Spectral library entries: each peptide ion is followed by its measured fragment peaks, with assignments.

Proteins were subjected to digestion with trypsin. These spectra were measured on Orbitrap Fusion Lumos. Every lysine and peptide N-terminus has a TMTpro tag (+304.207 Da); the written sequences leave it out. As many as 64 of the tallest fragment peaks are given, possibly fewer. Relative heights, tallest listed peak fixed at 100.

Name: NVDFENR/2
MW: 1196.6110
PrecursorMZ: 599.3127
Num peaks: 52
175.119 22 y(1)
218.809 4
226.813 34
226.829 36
230.170 8
233.180 6
233.393 4
236.979 4
239.714 4
272.135 21 y(2)-NH3
289.161 50 y(2)
305.215 7 whole tag
335.226 5
345.224 6
372.563 4
381.032 4
389.243 4
393.171 5
401.340 4
419.256 14 b(1)
451.319 7
452.281 6
490.333 4 a(2)
518.324 6 b(2)
542.286 4
548.245 6 y(4)-NH3
565.271 100 y(4)
567.807 23
590.800 12 parent-NH3++
605.390 10
633.352 51 b(3)
660.797 4
680.299 5 y(5)
752.423 5 a(4)
753.469 6
756.467 5
779.365 8 y(6)
780.419 18 b(4)
788.469 5
876.376 7
881.469 6 a(5)
893.403 7
909.462 25 b(5)
968.449 5
1019.456 22
1025.475 20
1036.479 99
1040.488 44
1042.496 74
1065.473 6
1156.079 5
1226.081 5
Reliability: secure, 99%